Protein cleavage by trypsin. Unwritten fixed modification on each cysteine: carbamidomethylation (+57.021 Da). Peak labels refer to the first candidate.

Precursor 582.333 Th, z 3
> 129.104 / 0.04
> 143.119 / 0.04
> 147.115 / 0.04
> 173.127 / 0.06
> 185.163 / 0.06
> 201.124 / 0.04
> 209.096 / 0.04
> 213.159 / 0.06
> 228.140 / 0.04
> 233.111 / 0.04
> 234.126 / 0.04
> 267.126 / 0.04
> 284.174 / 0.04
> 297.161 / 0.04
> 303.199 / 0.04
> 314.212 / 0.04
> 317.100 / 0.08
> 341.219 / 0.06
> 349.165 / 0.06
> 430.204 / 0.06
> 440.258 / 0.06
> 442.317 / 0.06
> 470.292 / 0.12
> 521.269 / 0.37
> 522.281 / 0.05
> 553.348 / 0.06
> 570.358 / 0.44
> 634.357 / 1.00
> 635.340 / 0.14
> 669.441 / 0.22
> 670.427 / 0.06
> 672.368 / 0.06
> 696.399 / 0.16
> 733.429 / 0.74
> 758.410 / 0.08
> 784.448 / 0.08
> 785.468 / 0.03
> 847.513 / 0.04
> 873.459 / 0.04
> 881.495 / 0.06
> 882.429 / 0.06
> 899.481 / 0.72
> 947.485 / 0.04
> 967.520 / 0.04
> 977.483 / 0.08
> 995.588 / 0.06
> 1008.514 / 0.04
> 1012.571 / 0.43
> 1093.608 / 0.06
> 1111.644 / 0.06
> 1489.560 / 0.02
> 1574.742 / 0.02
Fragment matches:
129.10 y1-H2O
147.12 y1
173.13 int LS-CO
185.16 int LV-CO
201.12 int LS
213.16 int LV
470.29 b4
521.27 y4
570.36 y5-CH4SO
634.36 y5
733.43 y6
784.45 b7
899.48 b8
1012.57 b9
1093.61 b10-H2O
1111.64 b10
Matches:
1. KLDILSNDLVINM(+15.99)LK (99%)
Elemental formula: C77H137N19O24S; Theoretical neutral mass: 1743.9805 Da; Intensity explained: 67%